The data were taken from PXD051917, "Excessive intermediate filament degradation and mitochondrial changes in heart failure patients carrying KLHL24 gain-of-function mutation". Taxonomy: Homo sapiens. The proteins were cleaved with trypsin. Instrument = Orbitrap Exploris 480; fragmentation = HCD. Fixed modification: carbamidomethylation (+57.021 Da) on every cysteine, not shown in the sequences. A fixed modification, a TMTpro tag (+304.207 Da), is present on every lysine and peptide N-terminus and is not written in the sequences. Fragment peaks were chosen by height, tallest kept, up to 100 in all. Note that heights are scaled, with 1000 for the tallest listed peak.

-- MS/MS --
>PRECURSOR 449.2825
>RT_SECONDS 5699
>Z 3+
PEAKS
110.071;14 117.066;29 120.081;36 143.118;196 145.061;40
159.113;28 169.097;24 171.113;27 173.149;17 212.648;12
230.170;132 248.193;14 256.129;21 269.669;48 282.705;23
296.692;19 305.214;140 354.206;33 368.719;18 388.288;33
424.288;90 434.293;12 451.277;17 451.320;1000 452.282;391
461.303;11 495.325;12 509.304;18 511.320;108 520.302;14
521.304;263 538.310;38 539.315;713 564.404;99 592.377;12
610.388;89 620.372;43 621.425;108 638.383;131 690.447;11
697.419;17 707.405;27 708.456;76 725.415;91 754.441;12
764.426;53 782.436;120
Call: FSVSGLK (prob. 0.99)
Modified residues: only the fixed ones
Precursor mass error: -0.4 ppm
Cleavages seen: 6 of 6
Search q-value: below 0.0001
Residues the ladder does not order: none
Fragment assignments:
451.320	y1
564.404	y2
282.705	y2^2
621.425	y3
708.456	y4
452.282	b1
539.315	b2
638.383	b3
725.415	b4
782.436	b5
434.293	y1-17
690.447	y4-18
521.304	b2-18
620.372	b3-18
707.405	b4-18
764.426	b5-18
424.288	a1
511.320	a2
610.388	a3
697.419	a4
754.441	a5
117.066	SG-28 internal
143.118	GL-28 internal
145.061	SG internal
171.113	GL internal
120.081	immonium F
305.214	whole tag